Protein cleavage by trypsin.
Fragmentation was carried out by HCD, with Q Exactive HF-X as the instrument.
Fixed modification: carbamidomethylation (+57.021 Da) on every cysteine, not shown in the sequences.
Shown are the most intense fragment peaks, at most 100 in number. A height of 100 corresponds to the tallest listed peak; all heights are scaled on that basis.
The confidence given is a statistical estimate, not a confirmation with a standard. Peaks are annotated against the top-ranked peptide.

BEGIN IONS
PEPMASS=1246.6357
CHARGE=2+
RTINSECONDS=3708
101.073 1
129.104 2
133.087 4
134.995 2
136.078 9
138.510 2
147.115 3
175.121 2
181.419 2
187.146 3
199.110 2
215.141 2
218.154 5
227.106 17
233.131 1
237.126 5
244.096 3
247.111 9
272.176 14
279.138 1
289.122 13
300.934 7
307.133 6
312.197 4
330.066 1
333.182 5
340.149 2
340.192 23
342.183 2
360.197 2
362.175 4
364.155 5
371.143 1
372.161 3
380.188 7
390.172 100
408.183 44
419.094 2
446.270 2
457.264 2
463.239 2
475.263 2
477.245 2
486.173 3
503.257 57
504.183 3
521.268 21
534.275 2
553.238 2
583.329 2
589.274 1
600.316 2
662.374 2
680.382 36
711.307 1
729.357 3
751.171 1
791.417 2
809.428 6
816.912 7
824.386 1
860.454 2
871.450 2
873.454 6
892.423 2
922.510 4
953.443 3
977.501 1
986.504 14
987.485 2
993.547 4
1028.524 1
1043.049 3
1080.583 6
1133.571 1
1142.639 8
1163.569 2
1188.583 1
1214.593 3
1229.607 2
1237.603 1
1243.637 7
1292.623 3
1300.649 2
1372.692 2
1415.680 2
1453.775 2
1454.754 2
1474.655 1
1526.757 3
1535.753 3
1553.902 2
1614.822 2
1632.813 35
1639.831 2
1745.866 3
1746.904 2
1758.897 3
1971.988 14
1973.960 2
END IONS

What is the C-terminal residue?
K, that is, lysine.

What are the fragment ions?
129.10: y1-H2O
136.08: Y immonium
147.12: y1
187.15: internal TL-CO
199.11: internal PE-CO
215.14: internal TL
218.15: y2
227.11: internal PE
279.14: a2
289.12: b2-H2O
307.13: b2
312.20: internal TLP
333.18: y3
340.19: internal LPE
380.19: a3
390.17: b3-H2O
408.18: b3
446.27: y4
463.24: internal PHID
475.26: internal YTLP
503.26: b4-H2O
521.27: b4
534.28: internal PHIDA
553.24: internal PYEY
583.33: y5
600.32: b5-H2O
662.37: y6-H2O
680.38: y6
711.31: internal PYEYSA
729.36: b6-H2O
791.42: y7-H2O
809.43: y7
816.91: y14 2+
860.45: b7
873.45: y15 2+
922.51: y8
977.50: y17-H2O 2+
986.50: y17 2+
993.55: y9
1043.05: y18 2+
1080.58: y10
1372.69: y12
1535.75: y13
1632.81: y14
1971.99: y17

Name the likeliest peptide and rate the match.
[+42.0106]-TYTLPELPYEYSALEPHIDAK - 99%

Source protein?
Superoxide dismutase (CNY62_09125, A0A291KH79, Brochothrix thermosphacta), residues 3 to 23; the same sequence is also encoded elsewhere (other genes: 1).

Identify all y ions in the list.
y1, y2, y3, y4, y5, y6, y7, y8, y9, y10, y12, y13, y14, y15, y17 and y18.

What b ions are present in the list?
b2, b3, b4 and b7.

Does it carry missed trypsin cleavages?
None were missed.